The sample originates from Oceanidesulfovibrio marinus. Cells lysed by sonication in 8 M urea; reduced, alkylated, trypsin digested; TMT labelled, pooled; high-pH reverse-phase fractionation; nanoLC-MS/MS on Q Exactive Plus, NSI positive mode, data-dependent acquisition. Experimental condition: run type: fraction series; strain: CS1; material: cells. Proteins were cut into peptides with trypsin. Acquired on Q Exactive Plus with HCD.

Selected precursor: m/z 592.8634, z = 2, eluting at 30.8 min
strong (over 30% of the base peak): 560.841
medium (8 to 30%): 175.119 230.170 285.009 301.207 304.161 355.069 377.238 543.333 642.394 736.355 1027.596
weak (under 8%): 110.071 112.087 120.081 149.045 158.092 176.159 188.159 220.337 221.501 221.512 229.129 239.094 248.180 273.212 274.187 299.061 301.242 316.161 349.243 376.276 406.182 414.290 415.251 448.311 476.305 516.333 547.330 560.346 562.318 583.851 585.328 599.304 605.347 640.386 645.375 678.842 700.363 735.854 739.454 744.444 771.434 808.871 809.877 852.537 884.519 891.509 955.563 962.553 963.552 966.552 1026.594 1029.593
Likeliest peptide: [+229.1629]-ALEPVISAR 99%
Explained intensity: 27%; Cleavage: one end was not made by the enzyme
Ions assigned: 230.17 -> intact tag, 175.12 -> y1, 642.39 -> y6, 543.33 -> b3, 301.21 -> b1, 739.45 -> b5, 273.21 -> a1, 158.09 -> y1-NH3, 414.29 -> b2, 112.09 -> imm. R-NH3, 884.52 -> y8, 316.16 -> y3-NH3, 771.43 -> y7, 852.54 -> b6, 229.13 -> y2-NH3, 640.39 -> b4